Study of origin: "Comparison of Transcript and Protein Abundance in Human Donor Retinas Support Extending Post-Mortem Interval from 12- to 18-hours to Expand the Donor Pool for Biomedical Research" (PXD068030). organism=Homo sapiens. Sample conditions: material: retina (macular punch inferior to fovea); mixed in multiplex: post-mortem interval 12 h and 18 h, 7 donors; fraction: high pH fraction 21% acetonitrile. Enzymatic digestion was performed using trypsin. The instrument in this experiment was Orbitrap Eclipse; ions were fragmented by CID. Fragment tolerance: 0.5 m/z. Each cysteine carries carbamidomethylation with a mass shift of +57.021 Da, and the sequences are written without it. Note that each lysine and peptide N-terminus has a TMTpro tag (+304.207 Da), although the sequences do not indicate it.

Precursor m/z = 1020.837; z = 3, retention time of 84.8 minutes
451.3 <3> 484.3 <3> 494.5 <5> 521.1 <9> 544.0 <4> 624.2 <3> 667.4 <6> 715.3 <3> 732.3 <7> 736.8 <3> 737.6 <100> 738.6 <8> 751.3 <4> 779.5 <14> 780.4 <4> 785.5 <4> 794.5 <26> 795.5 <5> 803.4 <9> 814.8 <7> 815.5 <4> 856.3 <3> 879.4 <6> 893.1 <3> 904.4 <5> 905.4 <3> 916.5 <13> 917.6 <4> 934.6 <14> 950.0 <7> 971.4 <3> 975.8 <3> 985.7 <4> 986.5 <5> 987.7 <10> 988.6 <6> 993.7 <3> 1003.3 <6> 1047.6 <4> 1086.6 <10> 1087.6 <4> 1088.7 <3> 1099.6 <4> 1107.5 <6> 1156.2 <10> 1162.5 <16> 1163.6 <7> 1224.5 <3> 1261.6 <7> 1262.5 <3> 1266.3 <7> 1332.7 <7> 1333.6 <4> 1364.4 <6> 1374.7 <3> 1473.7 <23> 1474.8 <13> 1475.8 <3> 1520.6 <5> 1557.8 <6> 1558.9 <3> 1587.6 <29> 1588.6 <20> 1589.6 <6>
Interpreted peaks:
m/z 732.3: y6
m/z 737.6: b12++
m/z 794.5: y15++
m/z 803.4: y7 or b6
m/z 904.4: y8
m/z 905.4: y8 13C
m/z 916.5: b7
m/z 917.6: b7 13C
m/z 987.7: b8
m/z 988.6: b8 13C
m/z 1086.6: b9
m/z 1087.6: b9 13C
m/z 1156.2: b21-H2O++
m/z 1162.5: y10
m/z 1163.6: y10 13C
m/z 1261.6: y11
m/z 1262.5: y11 13C
m/z 1266.3: b23++
m/z 1332.7: y12
m/z 1333.6: y12 13C
m/z 1473.7: b12
m/z 1474.8: b12 13C
m/z 1587.6: y15
m/z 1588.6: y15 13C
Assignment: AAGELGIAVCNIPSAAVEETADSTICH (0.90)
Calculated monoisotopic mass: 3059.4864 Da
Bonds covered: 10 of 26
Protein: C-terminal-binding protein 2 (CTBP2, P56545)
Position in protein: 115-141
Taxon: Homo sapiens
Peptide ends: one end was not made by the enzyme
Residues the ladder does not order: A1-I7, C10-I12, P13-A15, T20-A21, D22-S23, T24-H27